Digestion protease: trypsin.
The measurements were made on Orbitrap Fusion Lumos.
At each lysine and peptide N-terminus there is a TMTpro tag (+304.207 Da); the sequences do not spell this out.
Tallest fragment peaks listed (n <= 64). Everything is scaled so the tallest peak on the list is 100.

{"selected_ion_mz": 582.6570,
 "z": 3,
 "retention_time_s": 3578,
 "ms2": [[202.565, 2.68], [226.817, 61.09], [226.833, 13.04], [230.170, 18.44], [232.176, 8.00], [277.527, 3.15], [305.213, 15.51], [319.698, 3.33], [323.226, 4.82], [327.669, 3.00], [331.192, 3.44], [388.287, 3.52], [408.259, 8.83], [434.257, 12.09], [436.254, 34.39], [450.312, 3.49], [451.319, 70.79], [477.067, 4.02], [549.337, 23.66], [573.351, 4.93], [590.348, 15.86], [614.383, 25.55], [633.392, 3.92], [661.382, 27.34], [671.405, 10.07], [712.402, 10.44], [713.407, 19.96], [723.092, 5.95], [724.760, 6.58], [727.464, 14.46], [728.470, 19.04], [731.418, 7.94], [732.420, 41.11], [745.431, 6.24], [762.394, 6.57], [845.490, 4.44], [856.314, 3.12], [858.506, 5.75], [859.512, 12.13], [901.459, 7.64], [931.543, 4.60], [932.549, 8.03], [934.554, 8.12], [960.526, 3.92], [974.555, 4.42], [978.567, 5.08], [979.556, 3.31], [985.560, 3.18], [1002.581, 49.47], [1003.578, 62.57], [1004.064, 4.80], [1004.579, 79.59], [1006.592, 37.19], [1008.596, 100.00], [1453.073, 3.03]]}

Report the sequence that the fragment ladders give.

Precursor (3+) at m/z 582.6570: neutral mass 1744.949 Da.

y series from the C-terminal end, starting value H2O + H+ (19.018):
y1 451.319: +432.301 = K(+304.21)
y2 614.383: +163.064 = Y
y3 671.405: +57.022 = G
y5 901.459: +230.054 = possibly D + D
What remains between the final y ion and the whole peptide (MH+)? 844.50 = a gap that this step does not resolve

The b-ion series, read from the N-terminus, with a start of 1.007 (one proton):
b1 434.257: +433.250 = E with the terminal +304.21
b? 590.348: +156.091 = a mass that would fit R, or G + V
b? 661.382: +71.034 = A
b? 732.420: +71.038 = A
b? 960.526: +228.106 = a mass that would fit D + L/I, or E + V, or M + P

Between the cleavages of b 732.420 and y 901.459, by the precursor mass: 113.08 = L/I
Between the cleavages of b 960.526 and y 901.459, by the precursor mass: 115.02 = D
Between the cleavages of b 960.526 and y 671.405, by the precursor mass: 115.03 = D

Combined: E<gap 156.091>AALDDGYK. These steps give only the mass of each gap. Read L as L or I.

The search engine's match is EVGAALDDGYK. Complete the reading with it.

156.091: VG, 156.090 by calculation
The whole peptide comes to 1744.949 Da, against 1744.949 measured.

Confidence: 99%
Peak annotations: 451.319: y1+ | 732.420: b5+ | 661.382: b4+ | 614.383: y2+ | 590.348: b3+ | 305.213: whole tag | 434.257: b1+ | 671.405: y3+ | 901.459: y5+ | 960.526: b7+ | 633.392: a4+